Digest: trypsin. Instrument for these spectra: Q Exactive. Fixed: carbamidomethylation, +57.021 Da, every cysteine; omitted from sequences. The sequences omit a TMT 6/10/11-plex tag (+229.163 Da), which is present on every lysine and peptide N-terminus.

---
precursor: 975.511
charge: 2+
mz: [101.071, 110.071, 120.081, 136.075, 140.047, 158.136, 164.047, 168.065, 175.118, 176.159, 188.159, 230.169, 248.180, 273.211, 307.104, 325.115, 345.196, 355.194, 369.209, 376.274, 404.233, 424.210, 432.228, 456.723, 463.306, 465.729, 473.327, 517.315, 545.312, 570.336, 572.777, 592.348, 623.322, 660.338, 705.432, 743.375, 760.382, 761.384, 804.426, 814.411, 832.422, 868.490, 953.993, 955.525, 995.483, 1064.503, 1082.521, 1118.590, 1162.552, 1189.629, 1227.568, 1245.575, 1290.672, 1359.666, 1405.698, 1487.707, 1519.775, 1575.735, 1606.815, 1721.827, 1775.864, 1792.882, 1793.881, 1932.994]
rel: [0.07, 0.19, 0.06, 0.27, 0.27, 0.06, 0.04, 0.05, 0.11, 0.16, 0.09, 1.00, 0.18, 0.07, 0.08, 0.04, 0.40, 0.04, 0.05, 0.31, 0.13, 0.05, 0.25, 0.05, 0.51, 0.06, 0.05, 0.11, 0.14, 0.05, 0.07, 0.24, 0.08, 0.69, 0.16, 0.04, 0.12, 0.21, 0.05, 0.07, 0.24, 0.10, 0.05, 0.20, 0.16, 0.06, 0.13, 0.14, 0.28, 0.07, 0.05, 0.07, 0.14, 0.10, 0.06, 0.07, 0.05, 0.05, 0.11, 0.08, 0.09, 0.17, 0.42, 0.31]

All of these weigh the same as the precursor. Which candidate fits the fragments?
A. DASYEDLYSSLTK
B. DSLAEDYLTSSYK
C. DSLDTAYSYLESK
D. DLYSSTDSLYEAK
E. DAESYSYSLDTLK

The answer is C. Ion matches (b and y): 2 for A, 5 for B, 20 for C, 2 for D and 4 for E.

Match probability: 0.99
Fragment ions:
whole tag 230.169
b4 660.338
y2 463.306
b1 345.196
y1 376.274
immonium Y 136.075
b2 432.228
y3 592.348
b6 832.422
b5 761.384
y6 955.525
y4 705.432
b7 995.483
y9 1290.672
y7 1118.590
b3 545.312
a2 404.233
b8 1082.521
a3 517.315
y5 868.490
y8 1189.629
b9 1245.575
b11 1487.707
b6-H2O 814.411
b8-H2O 1064.503
y10 1405.698
b9-H2O 1227.568
a6 804.426
b5-H2O 743.375